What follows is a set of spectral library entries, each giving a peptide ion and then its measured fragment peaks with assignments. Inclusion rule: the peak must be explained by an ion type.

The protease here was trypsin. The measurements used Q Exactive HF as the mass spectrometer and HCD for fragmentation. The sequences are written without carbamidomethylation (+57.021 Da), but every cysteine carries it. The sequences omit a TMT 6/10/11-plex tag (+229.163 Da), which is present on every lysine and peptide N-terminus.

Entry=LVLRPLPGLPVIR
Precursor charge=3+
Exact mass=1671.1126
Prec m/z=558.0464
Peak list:
112.087 | 11 imm. R-NH3
155.082 | 19 internal PG
157.109 | 7 y1-H2O
158.093 | 19 y1-NH3
169.134 | 21 internal PV-CO
175.119 | 86 y1
183.149 | 20 internal PL-CO
197.129 | 20 internal PV
211.144 | 6 internal PL
230.170 | 100 whole tag
268.166 | 13 internal LPG
271.177 | 13 y2-NH3
310.213 | 8 internal LPV
315.260 | 16 a1
343.254 | 50 b1
356.258 | 16 b4++
365.219 | 7 internal PLPG
396.271 | 11 b5-NH3++
414.328 | 7 a2
442.323 | 63 b2
464.287 | 6 internal PGLPV
467.298 | 12 y4-NH3
484.325 | 22 y4
538.364 | 26 b8++
555.407 | 18 b3
594.905 | 31 b9++
643.432 | 23 b10++
654.431 | 9 y6
692.966 | 12 b11++
694.482 | 34 b4-NH3
751.483 | 43 y7
961.620 | 34 y9
//
Probability: 0.99

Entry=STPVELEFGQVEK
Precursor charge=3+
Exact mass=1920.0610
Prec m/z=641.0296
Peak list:
101.072 | 4 imm. Q
102.055 | 6 imm. E
120.081 | 100 imm. F
230.170 | 73 whole tag
244.158 | 8 y2-H2O++
317.203 | 3 b1
376.276 | 52 y1
418.250 | 11 b2
439.254 | 9 internal PVEL
487.308 | 6 a3
505.319 | 29 y2
604.387 | 10 y3
614.372 | 9 b4
743.414 | 16 b5
985.541 | 6 b7
//
Probability: 0.99

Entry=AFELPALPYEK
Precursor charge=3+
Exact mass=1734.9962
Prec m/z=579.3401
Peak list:
102.055 | 4 imm. E
120.081 | 38 imm. F
136.076 | 59 imm. Y
141.102 | 14 internal PA-CO
169.097 | 22 internal PA
230.171 | 100 whole tag
233.129 | 61 internal PY-CO
261.124 | 15 internal PY
273.213 | 8 a1
301.208 | 21 b1
376.276 | 74 y1
383.221 | 16 y4++
420.281 | 8 a2
448.276 | 16 b2
487.308 | 12 y2-H2O
505.319 | 60 y2
549.324 | 11 a3
577.319 | 70 b3
662.408 | 6 a4
668.382 | 41 y3
690.403 | 60 b4
765.435 | 22 y4
787.456 | 8 b5
830.498 | 4 a6
858.494 | 17 b6
//
Probability: 0.99

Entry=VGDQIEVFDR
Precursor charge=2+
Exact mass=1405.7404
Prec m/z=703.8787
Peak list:
102.055 | 3 imm. E
112.087 | 3 imm. R-NH3
120.081 | 11 imm. F
157.109 | 3 y1-H2O
158.093 | 9 y1-NH3
175.119 | 40 y1
230.170 | 100 whole tag
273.119 | 4 y2-NH3
301.244 | 11 a1
329.239 | 10 b1
386.260 | 4 b2
420.188 | 3 y3-NH3
501.287 | 20 b3
536.283 | 5 y4
629.346 | 14 b4
714.434 | 3 a5
742.430 | 4 b5
871.473 | 8 b6
906.469 | 4 y7
1078.516 | 3 y9
//
Probability: 0.99

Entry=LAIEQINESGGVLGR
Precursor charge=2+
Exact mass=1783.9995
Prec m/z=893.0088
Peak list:
158.093 | 6 y1-NH3
175.119 | 10 y1
202.082 | 2 internal SGG
215.114 | 3 y2-NH3
226.082 | 2 internal NE-H2O
230.171 | 100 whole tag
232.141 | 3 y2
244.093 | 2 internal NE
315.260 | 21 a1
328.198 | 3 y3-NH3
343.255 | 38 b1
345.225 | 2 y3
386.296 | 8 a2
414.292 | 35 b2
499.382 | 3 a3
527.376 | 11 b3
558.337 | 2 y6
645.368 | 9 y7
656.419 | 10 b4
784.477 | 8 b5
888.453 | 3 y9
897.562 | 5 b6
1001.539 | 3 y10
1129.597 | 2 y11
1442.762 | 2 y14
//
Probability: 0.99